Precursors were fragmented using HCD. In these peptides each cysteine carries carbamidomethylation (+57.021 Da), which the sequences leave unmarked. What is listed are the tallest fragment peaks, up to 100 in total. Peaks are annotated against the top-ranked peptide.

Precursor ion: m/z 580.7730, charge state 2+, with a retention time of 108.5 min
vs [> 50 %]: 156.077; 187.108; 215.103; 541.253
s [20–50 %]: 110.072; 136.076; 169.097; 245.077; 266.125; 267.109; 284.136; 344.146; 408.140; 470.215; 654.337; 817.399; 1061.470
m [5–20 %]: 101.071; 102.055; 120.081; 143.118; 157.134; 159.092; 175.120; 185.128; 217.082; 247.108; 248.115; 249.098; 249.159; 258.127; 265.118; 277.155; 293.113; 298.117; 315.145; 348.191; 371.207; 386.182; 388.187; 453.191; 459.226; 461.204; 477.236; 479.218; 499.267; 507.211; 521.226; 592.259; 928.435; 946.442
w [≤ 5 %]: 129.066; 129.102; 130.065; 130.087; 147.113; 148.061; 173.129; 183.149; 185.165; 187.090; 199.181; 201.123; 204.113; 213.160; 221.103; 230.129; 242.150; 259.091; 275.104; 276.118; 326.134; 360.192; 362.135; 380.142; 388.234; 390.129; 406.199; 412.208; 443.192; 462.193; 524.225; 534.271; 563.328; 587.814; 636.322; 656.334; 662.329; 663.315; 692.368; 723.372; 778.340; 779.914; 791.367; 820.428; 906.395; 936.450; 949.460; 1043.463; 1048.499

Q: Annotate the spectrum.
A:
156.077 → y1 +H
284.136 → y2 +Q
470.215 → y3 +W
541.253 → y4 +A
654.337 → y5 +L
817.399 → y6 +Y
946.442 → y7 +E
1061.470 → y8 +D
215.103 → b2 +VD
344.146 → b3 +E
507.211 → b4 +Y
266.125 → y2-H2O
267.109 → y2-NH3
453.191 → y3-NH3
524.225 → y4-NH3
928.435 → y7-H2O
1043.463 → y8-H2O
326.134 → b3-H2O
187.108 → a2
157.134 → internal-LA-CO
185.128 → internal-LA
217.082 → internal-DE-CO
245.077 → internal-DE
249.159 → internal-YL-CO
265.118 → internal-EY-CO
275.104 → internal-EY-H2O
277.155 → internal-YL
293.113 → internal-EY
315.145 → internal-WQ
348.191 → internal-YLA
371.207 → internal-LAW
386.182 → internal-AWQ
388.187 → internal-EYL-H2O
390.129 → internal-DEY-H2O
406.199 → internal-EYL
408.140 → internal-DEY
477.236 → internal-EYLA
499.267 → internal-LAWQ
521.226 → internal-DEYL
534.271 → internal-YLAW
101.071 → imm. Q
102.055 → imm. E
110.072 → imm. H
136.076 → imm. Y
159.092 → imm. W

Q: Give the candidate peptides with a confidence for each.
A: VDEYLAWQH - 99%

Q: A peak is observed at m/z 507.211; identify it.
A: m/z 507.211 represents b4, namely the first 4 residues (VDEY), charge 1+.